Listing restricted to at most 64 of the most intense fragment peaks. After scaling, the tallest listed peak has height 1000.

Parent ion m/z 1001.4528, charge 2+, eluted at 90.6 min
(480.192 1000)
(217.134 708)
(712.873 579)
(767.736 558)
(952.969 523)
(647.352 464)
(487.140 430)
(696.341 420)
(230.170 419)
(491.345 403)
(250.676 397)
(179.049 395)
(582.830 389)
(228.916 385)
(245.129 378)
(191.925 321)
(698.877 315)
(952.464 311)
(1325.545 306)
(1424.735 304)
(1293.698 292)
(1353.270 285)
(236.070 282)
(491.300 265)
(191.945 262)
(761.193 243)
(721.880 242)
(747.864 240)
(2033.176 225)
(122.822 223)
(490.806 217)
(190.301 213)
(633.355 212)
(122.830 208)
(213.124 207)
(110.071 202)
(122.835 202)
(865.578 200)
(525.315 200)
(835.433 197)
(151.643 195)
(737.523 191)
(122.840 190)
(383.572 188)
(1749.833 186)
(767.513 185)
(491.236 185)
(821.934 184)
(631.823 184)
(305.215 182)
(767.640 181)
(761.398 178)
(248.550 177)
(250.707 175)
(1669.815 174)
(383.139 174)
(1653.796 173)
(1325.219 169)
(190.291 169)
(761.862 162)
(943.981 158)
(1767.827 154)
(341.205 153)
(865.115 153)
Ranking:
  [TMTpro]-K[TMTpro]QDS[Phospho]DEMPFGC[Carbamidomethyl] | 99%
Modified residues: a TMTpro tag on the N-terminus, a TMTpro tag on K1, phosphorylation on S4 and carbamidomethylation on C11 | Elemental formula: C69[13C]14H131N16[15N]4O30PS2 | Theoretical neutral mass: 2000.8870 Da | Mass error: +2.0 ppm | Share of listed intensity explained: 35% | Bonds covered: 8 of 10 | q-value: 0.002 | From protein: E3 ubiquitin-protein ligase TTC3 (Ttc3, O88196) | Protein's organism: Mus musculus | Specificity: one end was not made by the enzyme
Annotated peaks: {"y1": 179.049, "y2": 236.070, "cleaved tag": 305.215, "y3": 383.139, "y4": 480.192, "b5-H3PO4^2": 582.830, "b5^2": 631.823, "b6-H3PO4^2": 647.352, "b6^2": 696.341, "b7-H3PO4^2": 712.873, "b1": 737.523, "b8-H3PO4^2": 761.398, "b7^2": 761.862, "b2": 865.578, "prec-H3PO4^2": 952.464, "prec-H3PO4^2+i": 952.969, "b6-H3PO4": 1293.698, "b7-H3PO4": 1424.735}

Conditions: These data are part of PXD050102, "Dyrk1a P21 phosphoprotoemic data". Organism(s): Mus musculus. Sample details: material: whole brain; time: postnatal day 21; extract: phosphopeptide immunoaffinity enrichment. The protease used was trypsin. Instrument = Orbitrap Fusion; fragmentation = HCD.